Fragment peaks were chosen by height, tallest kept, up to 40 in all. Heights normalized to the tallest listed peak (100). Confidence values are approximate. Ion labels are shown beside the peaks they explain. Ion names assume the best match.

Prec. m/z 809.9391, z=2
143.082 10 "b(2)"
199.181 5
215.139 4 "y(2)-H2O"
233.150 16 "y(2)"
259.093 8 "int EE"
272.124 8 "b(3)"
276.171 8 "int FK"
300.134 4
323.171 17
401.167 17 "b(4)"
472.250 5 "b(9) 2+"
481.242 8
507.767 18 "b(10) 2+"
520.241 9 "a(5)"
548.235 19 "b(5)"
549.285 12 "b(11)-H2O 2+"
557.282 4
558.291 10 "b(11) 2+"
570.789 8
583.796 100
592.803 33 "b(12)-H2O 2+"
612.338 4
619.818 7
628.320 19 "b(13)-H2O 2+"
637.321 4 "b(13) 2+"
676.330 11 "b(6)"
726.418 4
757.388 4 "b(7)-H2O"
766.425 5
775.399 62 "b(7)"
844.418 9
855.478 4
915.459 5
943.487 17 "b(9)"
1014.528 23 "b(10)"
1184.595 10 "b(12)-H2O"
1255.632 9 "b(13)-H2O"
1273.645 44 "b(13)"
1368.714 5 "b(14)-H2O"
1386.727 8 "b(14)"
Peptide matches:
1) AAEEFKVPAATSAIIT | 0.99
PTMs: none | Matched intensity: 68% | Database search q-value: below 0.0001 | Protein match: Ubiquitin-fold modifier 1 (Ufm1, P61961) | Taxon: Mus musculus | Neutral mass: 1617.864 Da | Order taken from the database: P8-A9, S12-A13, I15-T16

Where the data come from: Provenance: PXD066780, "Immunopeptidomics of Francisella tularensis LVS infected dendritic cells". The workflow contained no protease digestion step. MS used: Q Exactive.